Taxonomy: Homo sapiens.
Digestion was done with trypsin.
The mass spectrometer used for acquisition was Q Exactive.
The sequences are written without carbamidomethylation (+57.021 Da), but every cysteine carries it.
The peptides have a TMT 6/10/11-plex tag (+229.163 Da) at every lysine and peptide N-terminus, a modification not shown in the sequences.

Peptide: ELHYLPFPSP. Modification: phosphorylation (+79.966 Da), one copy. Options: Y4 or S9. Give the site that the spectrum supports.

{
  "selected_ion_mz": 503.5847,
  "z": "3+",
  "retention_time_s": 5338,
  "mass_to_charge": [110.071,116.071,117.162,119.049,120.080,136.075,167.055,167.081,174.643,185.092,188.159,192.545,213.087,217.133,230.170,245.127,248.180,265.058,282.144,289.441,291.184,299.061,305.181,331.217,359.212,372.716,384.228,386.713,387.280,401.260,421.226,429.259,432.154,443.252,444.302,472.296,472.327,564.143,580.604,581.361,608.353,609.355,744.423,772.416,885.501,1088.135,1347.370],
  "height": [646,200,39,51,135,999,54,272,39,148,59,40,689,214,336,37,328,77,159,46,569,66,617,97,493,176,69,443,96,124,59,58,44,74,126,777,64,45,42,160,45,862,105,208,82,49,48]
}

The modification resides on S9; written in full, ELHYLPFPS(+79.97)P. For b4 2+ at 386.713, b4 at 772.416 and b5 at 885.501, S9 gives a match and placement on Y4 gives none.

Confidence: very strong, 99%
Identified fragments: 136.08 Imm-Y, 609.36 b3, 472.30 b2, 110.07 Imm-H, 305.18 b3 2+, 359.21 b1, 386.71 b4 2+, 230.17 whole tag, 217.13 internal PF-CO, 772.42 b4, 116.07 y1, 581.36 a3, 282.14 y3-H3PO4, 185.09 y2-H3PO4, 120.08 Imm-F, 444.30 a2, 744.42 a4, 331.22 a1, 885.50 b5, 265.06 y2-H2O, 443.25 b5 2+, 245.13 internal PF